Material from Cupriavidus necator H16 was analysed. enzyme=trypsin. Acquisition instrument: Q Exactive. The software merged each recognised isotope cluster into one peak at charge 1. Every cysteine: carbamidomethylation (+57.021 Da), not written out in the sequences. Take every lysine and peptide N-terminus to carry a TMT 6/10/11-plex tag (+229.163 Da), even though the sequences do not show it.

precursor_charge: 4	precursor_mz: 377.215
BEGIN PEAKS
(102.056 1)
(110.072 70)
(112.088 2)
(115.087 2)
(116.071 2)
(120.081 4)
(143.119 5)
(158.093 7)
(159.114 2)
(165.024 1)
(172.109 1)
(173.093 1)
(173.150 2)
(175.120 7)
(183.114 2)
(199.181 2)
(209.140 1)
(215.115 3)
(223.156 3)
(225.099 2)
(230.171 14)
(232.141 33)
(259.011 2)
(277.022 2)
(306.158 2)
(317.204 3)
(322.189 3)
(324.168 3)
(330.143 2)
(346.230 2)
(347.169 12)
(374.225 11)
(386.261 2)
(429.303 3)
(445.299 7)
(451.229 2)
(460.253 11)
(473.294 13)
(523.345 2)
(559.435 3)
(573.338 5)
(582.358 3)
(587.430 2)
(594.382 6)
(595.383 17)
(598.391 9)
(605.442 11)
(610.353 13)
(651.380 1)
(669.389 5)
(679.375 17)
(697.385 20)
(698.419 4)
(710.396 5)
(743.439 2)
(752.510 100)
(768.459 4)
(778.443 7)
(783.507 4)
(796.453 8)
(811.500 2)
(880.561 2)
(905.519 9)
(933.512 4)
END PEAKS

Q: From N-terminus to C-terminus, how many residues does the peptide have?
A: Residues: 12.

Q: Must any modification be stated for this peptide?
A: None.

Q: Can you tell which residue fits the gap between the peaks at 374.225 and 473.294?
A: Gap 99.069: valine (V), residue mass 99.068.

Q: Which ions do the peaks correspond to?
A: [(175.120, "y1 +R"), (232.141, "y2 +G"), (347.169, "y3 +D"), (460.253, "y4 +I"), (573.338, "y5 +I"), (710.396, "y6 +H"), (317.204, "b1 +S"), (374.225, "b2 +G"), (473.294, "b3 +V"), (610.353, "b4 +H"), (697.385, "b5 +S"), (796.453, "b6 +V"), (933.512, "b7 +H"), (158.093, "y1-NH3"), (215.115, "y2-NH3"), (330.143, "y3-NH3"), (679.375, "b5-H2O"), (778.443, "b6-H2O"), (346.230, "a2"), (445.299, "a3"), (582.358, "a4"), (669.389, "a5"), (768.459, "a6"), (905.519, "a7"), (225.099, "internal HS"), (306.158, "internal VHS-H2O"), (324.168, "internal VHS"), (110.072, "imm H"), (112.088, "imm R-NH3"), (230.171, "tag ion")]

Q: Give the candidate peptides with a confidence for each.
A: SGVHSVHIIDGR (confidence 99%)